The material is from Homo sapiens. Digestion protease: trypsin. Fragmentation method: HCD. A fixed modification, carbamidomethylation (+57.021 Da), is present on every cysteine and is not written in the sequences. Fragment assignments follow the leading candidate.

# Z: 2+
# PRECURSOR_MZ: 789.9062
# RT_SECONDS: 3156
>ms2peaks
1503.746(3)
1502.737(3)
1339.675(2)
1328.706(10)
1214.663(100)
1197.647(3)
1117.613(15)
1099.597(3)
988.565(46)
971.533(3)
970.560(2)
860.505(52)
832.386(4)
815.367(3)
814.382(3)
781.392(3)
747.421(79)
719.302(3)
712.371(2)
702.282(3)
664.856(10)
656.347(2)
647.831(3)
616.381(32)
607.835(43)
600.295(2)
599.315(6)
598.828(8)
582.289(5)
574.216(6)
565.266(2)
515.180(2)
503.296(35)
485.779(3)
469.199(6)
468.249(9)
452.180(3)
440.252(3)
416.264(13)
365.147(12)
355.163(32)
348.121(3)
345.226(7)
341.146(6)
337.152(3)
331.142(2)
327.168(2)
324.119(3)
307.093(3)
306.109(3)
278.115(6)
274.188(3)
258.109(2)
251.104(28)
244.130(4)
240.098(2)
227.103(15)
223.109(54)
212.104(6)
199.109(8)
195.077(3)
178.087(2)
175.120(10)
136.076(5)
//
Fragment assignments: y1 (175.120), y2 (274.188), y3 (345.226), y4 (416.264), y5 (503.296), y6 (616.381), y7 (747.421), y8 (860.505), y9 (988.565), y10 (1117.613), y11 (1214.663), y11++ (607.835), y12 (1328.706), y12++ (664.856), b2 (251.104), b3 (365.147), b6 (719.302), b7 (832.386), y9-H2O (970.560), y9-NH3 (971.533), y9-H2O++ (485.779), y10-H2O (1099.597), y11-H2O++ (598.828), y11-NH3++ (599.315), y12-NH3++ (656.347), b3-NH3 (348.121), b5-NH3 (574.216), b6-NH3 (702.282), b7-H2O (814.382), b7-NH3 (815.367), a2 (223.109), a3 (337.152), p-NH3++ (781.392), int PE-CO (199.109), int NP (212.104), int PE (227.103), int EQ-H2O (240.098), int EQ (258.109), int YN (278.115), int NPE (341.146), int PEQ (355.163), int PEQI (468.249), int PEQIML (712.371), immonium Y (136.076)
Putative IDs: {"SYNPEQIMLSAAVR": "99%"}
Molecular formula: C68H111N19O22S | Precursor mass error: +6.8 ppm | Share of listed intensity explained: 92% | Bond coverage: 12 of 13 | Source protein: Glycerophosphodiester phosphodiesterase domain-containing protein 5 (GDPD5, Q8WTR4) | Observed mass: 1577.798 Da | Residues whose order the peaks leave open: S1-Y2